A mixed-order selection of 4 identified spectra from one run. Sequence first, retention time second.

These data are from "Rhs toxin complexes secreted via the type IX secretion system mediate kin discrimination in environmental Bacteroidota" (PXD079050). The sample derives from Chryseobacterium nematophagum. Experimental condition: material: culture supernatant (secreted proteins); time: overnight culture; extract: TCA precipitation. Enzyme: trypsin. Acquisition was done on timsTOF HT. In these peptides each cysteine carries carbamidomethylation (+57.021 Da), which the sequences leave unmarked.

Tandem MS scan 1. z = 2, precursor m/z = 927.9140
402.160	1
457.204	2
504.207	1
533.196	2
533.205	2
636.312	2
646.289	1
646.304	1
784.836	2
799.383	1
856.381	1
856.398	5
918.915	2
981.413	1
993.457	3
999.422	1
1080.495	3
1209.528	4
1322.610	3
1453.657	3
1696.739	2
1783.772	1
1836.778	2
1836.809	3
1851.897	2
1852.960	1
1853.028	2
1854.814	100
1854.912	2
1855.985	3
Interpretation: ASQDMIESHGYGMSSVR - confident, 99%
Fragment annotation: 402.160 = b4; 533.205 = b5; 636.312 = y6; 646.289 = b6; 784.836 = y14^2+; 799.383 = y7; 856.398 = y8; 918.915 = precursor-H2O^2+; 981.413 = b9-H2O; 993.457 = y9; 999.422 = b9; 1080.495 = y10; 1209.528 = y11; 1322.610 = y12; 1453.657 = y13; 1696.739 = y15; 1783.772 = y16; 1854.814 = precursor
RT: 30.1 min

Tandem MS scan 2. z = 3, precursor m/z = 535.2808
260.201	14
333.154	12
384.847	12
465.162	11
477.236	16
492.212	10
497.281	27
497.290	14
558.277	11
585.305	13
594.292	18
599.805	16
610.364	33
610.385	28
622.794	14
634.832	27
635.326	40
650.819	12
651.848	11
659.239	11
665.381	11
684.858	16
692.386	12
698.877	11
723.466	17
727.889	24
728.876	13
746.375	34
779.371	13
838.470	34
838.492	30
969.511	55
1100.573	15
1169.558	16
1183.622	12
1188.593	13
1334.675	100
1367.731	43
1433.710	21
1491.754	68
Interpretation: IGVFSMMDLLHNVK - confident, 99%
Fragment annotation: 497.281 = y4; 585.305 = y10-H2O^2+; 594.292 = y10^2+; 610.364 = y5; 635.326 = b6; 838.470 = y7; 969.511 = y8; 1100.573 = y9; 1169.558 = y10-H2O; 1334.675 = y11; 1433.710 = y12
RT: 60.9 min

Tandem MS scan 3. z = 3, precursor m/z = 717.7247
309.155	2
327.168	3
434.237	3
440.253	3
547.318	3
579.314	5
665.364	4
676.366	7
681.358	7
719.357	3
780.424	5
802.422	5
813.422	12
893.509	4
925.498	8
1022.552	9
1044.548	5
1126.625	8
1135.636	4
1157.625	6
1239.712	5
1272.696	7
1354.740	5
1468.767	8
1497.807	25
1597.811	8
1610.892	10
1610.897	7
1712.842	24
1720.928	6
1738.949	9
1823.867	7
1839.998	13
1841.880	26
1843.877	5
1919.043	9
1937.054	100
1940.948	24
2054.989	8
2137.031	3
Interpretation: DVPTQLPQHIELVTYLER - confident, 99%
Fragment annotation: 309.155 = int(PTQ-H2O); 327.168 = int(PTQ); 440.253 = int(PTQL); 665.364 = int(PTQLPQ); 681.358 = y5; 780.424 = y6; 893.509 = y7; 1022.552 = y8; 1135.636 = y9; 1272.696 = y10; 1497.807 = y12; 1610.892 = y13; 1720.928 = y14-H2O; 1738.949 = y14; 1839.998 = y15; 1919.043 = y16-H2O; 1937.054 = y16
RT: 52.7 min

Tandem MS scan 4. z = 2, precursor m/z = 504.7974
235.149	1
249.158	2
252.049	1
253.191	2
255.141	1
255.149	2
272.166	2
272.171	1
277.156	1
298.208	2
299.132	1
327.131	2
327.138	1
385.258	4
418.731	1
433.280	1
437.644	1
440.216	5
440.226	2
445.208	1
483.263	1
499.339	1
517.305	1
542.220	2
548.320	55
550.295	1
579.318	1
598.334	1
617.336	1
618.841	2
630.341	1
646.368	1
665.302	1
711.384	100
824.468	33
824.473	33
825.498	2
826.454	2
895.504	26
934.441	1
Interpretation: LALYYLPR - confident, 99%
Fragment annotation: 249.158 = int(LY-CO); 255.149 = y2-NH3; 272.171 = y2; 277.156 = int(LY); 385.258 = y3; 440.216 = int(LYY); 548.320 = y4; 711.384 = y5; 824.468 = y6; 895.504 = y7
RT: 44.4 min